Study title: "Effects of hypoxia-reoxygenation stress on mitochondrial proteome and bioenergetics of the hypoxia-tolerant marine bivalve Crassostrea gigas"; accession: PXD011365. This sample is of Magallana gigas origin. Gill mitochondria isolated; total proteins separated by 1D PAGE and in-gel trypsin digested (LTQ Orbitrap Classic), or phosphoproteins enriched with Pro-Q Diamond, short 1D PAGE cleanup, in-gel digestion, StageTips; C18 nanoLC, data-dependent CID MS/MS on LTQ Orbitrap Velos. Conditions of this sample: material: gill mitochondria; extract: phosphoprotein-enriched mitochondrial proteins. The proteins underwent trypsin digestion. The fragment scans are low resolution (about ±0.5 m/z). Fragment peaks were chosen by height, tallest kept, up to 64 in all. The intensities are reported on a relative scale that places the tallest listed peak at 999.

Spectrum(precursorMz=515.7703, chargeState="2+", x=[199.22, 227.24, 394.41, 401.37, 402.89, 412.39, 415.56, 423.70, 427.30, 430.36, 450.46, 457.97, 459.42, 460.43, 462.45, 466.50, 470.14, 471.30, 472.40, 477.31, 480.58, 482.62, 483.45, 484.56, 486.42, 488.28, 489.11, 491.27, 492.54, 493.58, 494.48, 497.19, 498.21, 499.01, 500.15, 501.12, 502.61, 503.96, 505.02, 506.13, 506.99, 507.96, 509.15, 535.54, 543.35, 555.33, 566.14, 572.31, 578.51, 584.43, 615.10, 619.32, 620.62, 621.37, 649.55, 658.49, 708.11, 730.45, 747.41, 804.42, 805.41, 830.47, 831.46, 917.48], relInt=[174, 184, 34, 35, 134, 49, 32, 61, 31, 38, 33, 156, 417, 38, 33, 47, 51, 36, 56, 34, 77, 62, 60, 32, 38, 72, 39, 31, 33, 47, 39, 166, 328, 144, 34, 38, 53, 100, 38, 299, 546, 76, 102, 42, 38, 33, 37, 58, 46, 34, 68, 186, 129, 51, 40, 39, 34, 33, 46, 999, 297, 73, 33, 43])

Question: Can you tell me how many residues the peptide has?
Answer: Length: 10 residues.

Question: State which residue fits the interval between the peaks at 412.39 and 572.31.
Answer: Observed 159.92, residue mass 160.03, matched to cysteine (C) with carbamidomethylation.

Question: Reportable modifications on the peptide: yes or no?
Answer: Yes, as follows: carbamidomethylation on C5.

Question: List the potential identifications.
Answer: ILGQC(cam)PGSAK
Match probability: 99%

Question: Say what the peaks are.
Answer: y6 = 619.32, y7 +Q = 747.41, y8 +G = 804.42, y8^2 = 402.89, y9 +L = 917.48, b2 +IL = 227.24, b4 +GQ = 412.39, b5 +C(cam) = 572.31, y7-NH3 = 730.45, b5-NH3 = 555.33, a2 = 199.22, y5 or y9^2 = 459.42, p-H2O^2 = 506.99, y8 iso1 = 805.41

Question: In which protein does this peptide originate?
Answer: Protein kinase C (A0A8W8M3B1), residues 216 to 225; it is shared, with other genes numbering 2.

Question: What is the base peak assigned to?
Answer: The identity of the m/z 804.42 peak is y8: the last 8 residues (GQCPGSAK), charge 1+.